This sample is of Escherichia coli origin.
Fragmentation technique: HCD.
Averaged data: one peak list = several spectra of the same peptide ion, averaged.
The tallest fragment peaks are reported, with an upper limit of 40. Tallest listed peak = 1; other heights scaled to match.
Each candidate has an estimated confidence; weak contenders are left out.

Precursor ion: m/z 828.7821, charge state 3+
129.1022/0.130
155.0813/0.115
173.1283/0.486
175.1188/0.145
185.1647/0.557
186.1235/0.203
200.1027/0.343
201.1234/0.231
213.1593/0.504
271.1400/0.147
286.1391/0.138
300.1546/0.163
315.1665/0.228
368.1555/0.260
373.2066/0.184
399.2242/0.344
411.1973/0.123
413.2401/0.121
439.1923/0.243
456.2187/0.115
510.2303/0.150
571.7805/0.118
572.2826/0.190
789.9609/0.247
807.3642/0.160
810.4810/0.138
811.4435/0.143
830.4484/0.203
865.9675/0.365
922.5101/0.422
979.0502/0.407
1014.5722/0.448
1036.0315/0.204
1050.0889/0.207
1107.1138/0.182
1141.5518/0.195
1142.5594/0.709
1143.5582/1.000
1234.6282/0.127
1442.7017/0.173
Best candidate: AGAAN[Deamidated]AALLAAQILATHDKELHQR
Estimated confidence: fairly high
PTMs: deamidation on N5; Chemical formula: C107H178N34O34; Monoisotopic mass: 2483.3245 Da; Share of listed intensity explained: 33%; Bonds covered: 10 of 23; Source protein: N5-carboxyaminoimidazole ribonucleotide mutase (purE, P0AG18); Organism: Escherichia coli; Residues whose order the peaks leave open: A1-A3, A11-L14, A15-Q23
Fragment assignments:
129.1022/0.130 ?
155.0813/0.115 ?
173.1283/0.486 ?
175.1188/0.145 y1
185.1647/0.557 ?
186.1235/0.203 ?
200.1027/0.343 b3
201.1234/0.231 ?
213.1593/0.504 ?
271.1400/0.147 b4
286.1391/0.138 ?
300.1546/0.163 ?
315.1665/0.228 ?
368.1555/0.260 b5-18
373.2066/0.184 ?
399.2242/0.344 ?
411.1973/0.123 ?
413.2401/0.121 ?
439.1923/0.243 b6-18
456.2187/0.115 ?
510.2303/0.150 b7-18
571.7805/0.118 ?
572.2826/0.190 ?
789.9609/0.247 ?
807.3642/0.160 ?
810.4810/0.138 ?
811.4435/0.143 ?
830.4484/0.203 y14^2
865.9675/0.365 y15^2
922.5101/0.422 y16^2
979.0502/0.407 y17^2
1014.5722/0.448 y18^2
1036.0315/0.204 ?
1050.0889/0.207 y19^2
1107.1138/0.182 ?
1141.5518/0.195 ?
1142.5594/0.709 ?
1143.5582/1.000 ?
1234.6282/0.127 y10
1442.7017/0.173 ?